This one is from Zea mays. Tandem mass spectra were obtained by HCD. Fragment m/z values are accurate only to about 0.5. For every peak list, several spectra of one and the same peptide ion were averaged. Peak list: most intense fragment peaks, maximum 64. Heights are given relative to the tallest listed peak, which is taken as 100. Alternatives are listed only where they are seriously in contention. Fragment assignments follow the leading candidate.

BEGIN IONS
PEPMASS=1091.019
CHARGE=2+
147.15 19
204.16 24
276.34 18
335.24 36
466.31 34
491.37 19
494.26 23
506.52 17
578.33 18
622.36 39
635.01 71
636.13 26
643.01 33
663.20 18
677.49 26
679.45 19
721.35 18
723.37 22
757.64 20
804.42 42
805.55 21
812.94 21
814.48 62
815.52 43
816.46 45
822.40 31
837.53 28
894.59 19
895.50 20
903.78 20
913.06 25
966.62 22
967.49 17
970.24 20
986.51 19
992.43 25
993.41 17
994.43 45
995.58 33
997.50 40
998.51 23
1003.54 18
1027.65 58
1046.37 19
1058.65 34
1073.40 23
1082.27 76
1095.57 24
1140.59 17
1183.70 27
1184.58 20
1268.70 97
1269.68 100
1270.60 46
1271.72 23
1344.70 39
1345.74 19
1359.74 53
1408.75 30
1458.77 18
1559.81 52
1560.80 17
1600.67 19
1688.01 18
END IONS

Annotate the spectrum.
* 1082.27 = p-H2O²⁺
* 1359.74 = y13
* 1559.81 = y15
* 804.42 = b7-H2O
* 622.36 = b5
* 1344.70 = b11
* 335.24 = y3
* 466.31 = a4
* 822.40 = b7
* 837.53 = y9
* 913.06 = y17²⁺
* 1095.57 = y11
* 494.26 = b4
* 966.62 = y10
* 723.37 = b6
* 805.55 = b7-H2O M+1
* 970.24 = y18²⁺
* 491.37 = y5
* 147.15 = y1
* 1345.74 = b11 M+1
* 679.45 = y7
* 1688.01 = y16
* 1458.77 = y14
* 578.33 = y6
* 1560.80 = y15 M+1

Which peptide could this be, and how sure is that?
IENHQTVYTEEGTTSGVSTK (confidence 99%)